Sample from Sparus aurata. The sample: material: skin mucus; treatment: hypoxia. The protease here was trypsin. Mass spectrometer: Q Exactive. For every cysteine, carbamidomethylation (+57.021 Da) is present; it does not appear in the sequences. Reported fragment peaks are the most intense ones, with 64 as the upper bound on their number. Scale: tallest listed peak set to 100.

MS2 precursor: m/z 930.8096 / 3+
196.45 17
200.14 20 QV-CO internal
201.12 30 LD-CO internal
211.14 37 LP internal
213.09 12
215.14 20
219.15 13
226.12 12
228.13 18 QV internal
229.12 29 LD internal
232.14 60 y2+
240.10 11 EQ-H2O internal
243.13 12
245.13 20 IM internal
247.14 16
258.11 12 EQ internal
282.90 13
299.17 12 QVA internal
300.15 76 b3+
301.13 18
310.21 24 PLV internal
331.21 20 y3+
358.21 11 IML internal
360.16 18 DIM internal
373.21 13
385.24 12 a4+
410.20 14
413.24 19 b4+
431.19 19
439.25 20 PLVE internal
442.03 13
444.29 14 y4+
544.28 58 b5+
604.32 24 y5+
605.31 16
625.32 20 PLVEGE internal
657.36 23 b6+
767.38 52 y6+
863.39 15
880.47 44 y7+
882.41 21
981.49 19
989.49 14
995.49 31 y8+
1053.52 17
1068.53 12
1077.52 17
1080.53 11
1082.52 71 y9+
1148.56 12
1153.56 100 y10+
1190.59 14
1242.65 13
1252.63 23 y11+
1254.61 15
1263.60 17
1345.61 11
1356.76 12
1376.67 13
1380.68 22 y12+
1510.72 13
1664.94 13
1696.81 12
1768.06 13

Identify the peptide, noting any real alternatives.
ALDIMLPLVEGEEQVASDIYCLVGR
Conf.: high

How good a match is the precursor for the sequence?
The calculated m/z comes out at 930.8066, for an error of +3.2 ppm.